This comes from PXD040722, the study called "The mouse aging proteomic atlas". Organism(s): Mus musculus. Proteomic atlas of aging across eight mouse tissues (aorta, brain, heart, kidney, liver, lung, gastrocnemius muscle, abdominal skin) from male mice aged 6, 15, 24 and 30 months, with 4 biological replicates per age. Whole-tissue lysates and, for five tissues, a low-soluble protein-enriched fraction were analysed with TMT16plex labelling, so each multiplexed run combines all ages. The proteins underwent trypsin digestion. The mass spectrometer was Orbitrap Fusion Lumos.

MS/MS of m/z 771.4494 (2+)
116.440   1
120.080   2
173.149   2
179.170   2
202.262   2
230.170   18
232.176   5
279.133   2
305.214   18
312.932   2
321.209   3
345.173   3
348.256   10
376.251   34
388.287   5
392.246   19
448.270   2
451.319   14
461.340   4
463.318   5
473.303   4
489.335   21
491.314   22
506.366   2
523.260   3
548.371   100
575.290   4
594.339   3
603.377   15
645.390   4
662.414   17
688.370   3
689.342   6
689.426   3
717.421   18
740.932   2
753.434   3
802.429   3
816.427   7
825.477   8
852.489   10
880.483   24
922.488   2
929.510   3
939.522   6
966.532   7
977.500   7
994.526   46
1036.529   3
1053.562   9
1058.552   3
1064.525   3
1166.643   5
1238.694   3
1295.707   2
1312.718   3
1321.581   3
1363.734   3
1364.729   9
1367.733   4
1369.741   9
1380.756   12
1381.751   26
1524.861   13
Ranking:
- [TMTpro]-AINNYNPK[TMTpro] (confidence 99%)
Modified residues: a TMTpro tag on the N-terminus and a TMTpro tag on K8; Calculated mass: 1540.8859 Da; Source protein: YTH domain-containing family protein 3 (Ythdf3, Q8BYK6); Location: 400-407; Observed mass: 1540.884 Da; Order not fixed by the main ion series: none
Marked peaks: {"y2": 548.371, "b6": 994.526, "b1": 376.251, "b5": 880.483, "b2": 489.335, "whole tag": 305.214, "b4": 717.421, "y3": 662.414, "b3": 603.377, "y1": 451.319, "a1": 348.256, "a5": 852.489, "y6": 1053.562, "y4": 825.477, "b6-17": 977.500, "a6": 966.532, "y5": 939.522, "y7": 1166.643, "a2": 461.340, "y3-17": 645.390, "y6-17": 1036.529, "a4": 689.426, "y5-17": 922.488}